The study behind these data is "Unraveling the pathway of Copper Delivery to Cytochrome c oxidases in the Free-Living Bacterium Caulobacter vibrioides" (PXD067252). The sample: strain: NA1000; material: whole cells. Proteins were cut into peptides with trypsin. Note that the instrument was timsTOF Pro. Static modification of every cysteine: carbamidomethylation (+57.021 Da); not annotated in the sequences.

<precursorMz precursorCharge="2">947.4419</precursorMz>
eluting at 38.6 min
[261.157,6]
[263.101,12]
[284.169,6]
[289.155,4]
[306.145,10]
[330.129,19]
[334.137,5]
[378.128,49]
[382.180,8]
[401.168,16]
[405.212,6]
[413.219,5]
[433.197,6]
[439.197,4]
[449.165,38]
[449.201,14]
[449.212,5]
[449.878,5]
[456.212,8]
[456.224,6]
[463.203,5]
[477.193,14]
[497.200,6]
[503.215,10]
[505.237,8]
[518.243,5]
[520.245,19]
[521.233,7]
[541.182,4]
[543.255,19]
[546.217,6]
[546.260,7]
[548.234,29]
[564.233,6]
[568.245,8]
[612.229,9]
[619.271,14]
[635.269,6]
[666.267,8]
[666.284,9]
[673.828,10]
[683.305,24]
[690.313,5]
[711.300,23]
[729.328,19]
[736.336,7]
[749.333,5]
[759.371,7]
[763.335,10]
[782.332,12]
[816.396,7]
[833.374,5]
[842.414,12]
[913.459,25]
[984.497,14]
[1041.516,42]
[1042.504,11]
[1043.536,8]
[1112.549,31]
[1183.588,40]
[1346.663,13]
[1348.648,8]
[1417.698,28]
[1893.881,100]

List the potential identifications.
  FDDVAYAAGAALWSGDHK | 99%

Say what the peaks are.
| m/z | ion |
|---|---|
| 263.101 | b2 |
| 284.169 | y2 |
| 306.145 | internal AYA |
| 330.129 | internal DDV |
| 378.128 | b3 |
| 401.168 | internal DDVA |
| 405.212 | internal VAYA |
| 439.197 | y4-NH3 |
| 449.201 | a4 |
| 456.224 | y4 |
| 477.193 | b4 |
| 543.255 | y5 |
| 548.234 | b5 |
| 673.828 | y13^2 |
| 683.305 | a6 |
| 711.300 | b6 |
| 729.328 | y6 |
| 782.332 | b7 |
| 816.396 | y16^2 |
| 842.414 | y7 |
| 913.459 | y8 |
| 984.497 | y9 |
| 1041.516 | y10 |
| 1112.549 | y11 |
| 1183.588 | y12 |
| 1346.663 | y13 |
| 1417.698 | y14 |
| 1893.881 | precursor |

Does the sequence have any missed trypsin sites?
No missed sites.